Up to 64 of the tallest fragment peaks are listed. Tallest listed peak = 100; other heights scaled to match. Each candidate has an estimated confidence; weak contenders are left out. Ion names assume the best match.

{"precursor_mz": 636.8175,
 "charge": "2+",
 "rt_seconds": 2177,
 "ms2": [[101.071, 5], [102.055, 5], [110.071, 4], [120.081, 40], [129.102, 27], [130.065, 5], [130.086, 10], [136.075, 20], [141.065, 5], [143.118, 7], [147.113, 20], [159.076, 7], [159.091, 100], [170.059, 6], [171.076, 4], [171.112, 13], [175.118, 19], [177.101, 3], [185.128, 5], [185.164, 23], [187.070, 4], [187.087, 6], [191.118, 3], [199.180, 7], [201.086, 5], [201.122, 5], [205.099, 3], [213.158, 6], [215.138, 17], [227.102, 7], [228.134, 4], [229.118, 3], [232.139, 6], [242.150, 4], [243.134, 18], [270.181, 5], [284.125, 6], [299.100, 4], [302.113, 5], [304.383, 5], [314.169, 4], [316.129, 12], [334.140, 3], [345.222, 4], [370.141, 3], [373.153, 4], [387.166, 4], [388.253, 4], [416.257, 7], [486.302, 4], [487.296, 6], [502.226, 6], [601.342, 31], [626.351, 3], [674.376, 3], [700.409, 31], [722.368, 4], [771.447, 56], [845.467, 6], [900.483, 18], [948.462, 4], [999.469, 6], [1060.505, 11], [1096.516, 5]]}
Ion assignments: 175.118 y1 +R, 232.139 y2 +G, 345.222 y3 +L, 416.257 y4 +A, 487.296 y5 +A, 601.342 y6 +N, 700.409 y7 +V, 771.447 y8 +A, 900.483 y9 +E, 187.070 b2 +AD, 373.153 b3 +W, 159.076 a2, 143.118 internal-AV-CO, 171.112 internal-AV, 185.128 internal-AL, 201.086 internal-EA, 242.150 internal-ALG, 302.113 internal-DW, 316.129 internal-WE, 387.166 internal-WEA, 102.055 immonium E, 159.091 immonium W
Best hit: ADWEAVNAALGR
Reliability: high, 99%
Next best: -
PTMs: none | Share of listed intensity explained: 51% | Bonds covered: 10 of 11 | From protein: Peridinin-chlorophyll a-binding protein (PCP, A0A2U8YM09) | Stretches of unproven order: A1-D2

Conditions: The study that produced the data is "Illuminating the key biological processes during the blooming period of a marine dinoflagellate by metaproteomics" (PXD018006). The analysed material came from Prorocentrum donghaiense. Recorded for this sample: material: cells (field phytoplankton); setting: coastal sea, dinoflagellate bloom area; extract: tryptic peptides, high-pH reversed-phase fraction. The peptides result from digestion with trypsin. Instrument = Q Exactive HF; fragmentation = HCD.